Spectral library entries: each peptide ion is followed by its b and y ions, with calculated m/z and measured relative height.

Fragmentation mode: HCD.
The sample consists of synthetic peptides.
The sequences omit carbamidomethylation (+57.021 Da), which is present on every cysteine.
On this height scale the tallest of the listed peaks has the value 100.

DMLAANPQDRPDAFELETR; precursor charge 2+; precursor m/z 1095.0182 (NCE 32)
(175.119 27.6) <y1>,
(247.075 16.1) <b2>,
(276.167 68.9) <y2>,
(360.159 19.5) <b3>,
(431.196 14.9) <b4>,
(502.233 13.8) <b5>,
(518.293 21.8) <y4>,
(617.315 100.0) <y10^2+>,
(647.336 5.7) <y5>,
(787.384 21.8) <y13^2+>,
(794.404 8.0) <y6>,
(836.375 6.9) <b15^2+>,
(844.405 5.7) <y14^2+>,
(865.441 63.2) <y7>,
(879.924 5.7) <y15^2+>,
(980.468 11.5) <y8>,
(1037.505 97.7) <y18^2+>,
(1077.521 35.6) <y9>,
(1112.515 6.9) <b10>,
(1233.622 20.7) <y10>,
(1324.595 44.8) <b12>,
(1671.743 14.9) <b15>,
(1784.827 5.7) <b16>,
(1913.870 17.2) <b17>

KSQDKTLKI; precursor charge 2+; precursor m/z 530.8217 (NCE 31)
(132.102 6.7) <y1>,
(216.134 8.3) <b2>,
(260.197 41.7) <y2>,
(344.193 5.0) <b3>,
(459.220 30.0) <b4>,
(465.274 100.0) <b8^2+>,
(466.774 8.3) <y8^2+>,
(587.315 15.0) <b5>,
(602.424 15.0) <y5>,
(688.362 8.3) <b6>,
(717.451 10.0) <y6>,
(801.446 63.3) <b7>,
(845.509 13.3) <y7>,
(932.541 55.0) <y8>

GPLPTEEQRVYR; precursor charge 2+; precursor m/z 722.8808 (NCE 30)
(155.081 43.0) <b2>,
(175.119 37.0) <y1>,
(268.166 14.0) <b3>,
(338.182 7.0) <y2>,
(425.730 7.0) <y6^2+>,
(437.251 7.0) <y3>,
(589.302 100.0) <y9^2+>,
(595.309 9.0) <b6>,
(645.844 11.0) <y10^2+>,
(694.370 7.0) <y11^2+>,
(721.410 18.0) <y5>,
(724.351 3.0) <b7>,
(850.453 8.0) <y6>,
(1008.511 4.0) <b9>,
(1107.579 2.0) <b10>,
(1177.596 32.0) <y9>,
(1270.643 25.0) <b11>

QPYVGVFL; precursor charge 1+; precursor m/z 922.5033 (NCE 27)
(279.170 77.8) <y2>,
(389.182 83.3) <b3>,
(435.260 11.1) <y4>,
(488.250 38.9) <b4>,
(534.329 22.2) <y5>,
(545.272 38.9) <b5>,
(644.340 100.0) <b6>,
(697.392 22.2) <y6>,
(791.409 55.6) <b7>,
(794.445 16.7) <y7>

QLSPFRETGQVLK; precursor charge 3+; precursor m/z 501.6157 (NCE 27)
(147.113 12.0) <y1>,
(242.150 6.0) <b2>,
(260.197 8.0) <y2>,
(329.182 2.0) <b3>,
(359.265 2.0) <y3>,
(465.772 9.0) <y8^2+>,
(508.762 1.0) <b9^2+>,
(539.306 19.0) <y9^2+>,
(544.345 8.0) <y5>,
(573.303 5.0) <b5>,
(587.833 90.0) <y10^2+>,
(631.349 100.0) <y11^2+>,
(645.393 2.0) <y6>,
(678.867 1.0) <b12^2+>,
(687.891 11.0) <y12^2+>,
(774.436 2.0) <y7>

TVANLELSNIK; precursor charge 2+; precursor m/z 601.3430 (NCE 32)
(147.113 8.0) <y1>,
(201.123 76.0) <b2>,
(260.197 5.0) <y2>,
(272.160 12.0) <b3>,
(374.240 9.0) <y3>,
(386.203 7.0) <b4>,
(408.745 1.0) <y7^2+>,
(461.272 24.0) <y4>,
(465.766 1.0) <y8^2+>,
(499.287 5.0) <b5>,
(574.356 33.0) <y5>,
(628.330 2.0) <b6>,
(703.398 45.0) <y6>,
(816.483 29.0) <y7>,
(930.525 32.0) <y8>,
(1001.563 100.0) <y9>